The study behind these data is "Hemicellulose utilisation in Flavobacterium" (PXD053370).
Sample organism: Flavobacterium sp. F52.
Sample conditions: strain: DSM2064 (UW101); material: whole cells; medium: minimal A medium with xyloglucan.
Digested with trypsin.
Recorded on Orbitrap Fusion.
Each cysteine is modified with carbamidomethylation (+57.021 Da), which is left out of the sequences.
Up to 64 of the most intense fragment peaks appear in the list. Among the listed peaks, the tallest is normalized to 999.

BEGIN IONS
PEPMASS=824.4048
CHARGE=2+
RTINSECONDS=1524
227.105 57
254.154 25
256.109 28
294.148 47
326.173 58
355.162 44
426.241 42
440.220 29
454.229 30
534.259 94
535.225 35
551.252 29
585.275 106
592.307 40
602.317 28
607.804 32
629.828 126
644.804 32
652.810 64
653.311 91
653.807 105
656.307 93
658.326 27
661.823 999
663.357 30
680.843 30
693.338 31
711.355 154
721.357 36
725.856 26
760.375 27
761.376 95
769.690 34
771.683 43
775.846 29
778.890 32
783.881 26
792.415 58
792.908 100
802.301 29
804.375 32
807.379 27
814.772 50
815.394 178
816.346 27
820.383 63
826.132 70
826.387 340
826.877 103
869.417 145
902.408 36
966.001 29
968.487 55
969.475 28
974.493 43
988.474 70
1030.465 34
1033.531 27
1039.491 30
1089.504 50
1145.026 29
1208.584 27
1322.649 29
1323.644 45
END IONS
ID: EPVPEQVNVAYGAM[+15.9949]K - almost certain
Formula: C72H114N18O24S | Calculated monoisotopic mass: 1646.7974 Da | Error: -1.4 ppm | Intensity explained: 59% | Measured neutral mass: 1646.795 Da | Residues the ladder does not order: E1-P2, P4-Q6, N8-V9, Y11-A13, M14-K15
Ions assigned:
| m/z | ion |
|---|---|
| 227.105 | b2 |
| 294.148 | y2 |
| 326.173 | b3 |
| 355.162 | internal PEQ |
| 454.229 | internal VPEQ |
| 534.259 | b5-H2O |
| 585.275 | y5 |
| 592.307 | y6-CH4SO |
| 629.828 | y12-CH4SO++ |
| 652.810 | y12-H2O++ |
| 653.311 | y12-NH3++ |
| 653.807 | y12-NH3++ 13C |
| 656.307 | y6 |
| 661.823 | y12++ |
| 711.355 | y13++ |
| 761.376 | b7-H2O |
| 815.394 | precursor-H2O++ |
| 869.417 | y8 |
| 968.487 | y9 |
| 974.493 | b9-H2O |
| 1208.584 | b11-H2O |
| 1322.649 | y12 |
| 1323.644 | y12 13C |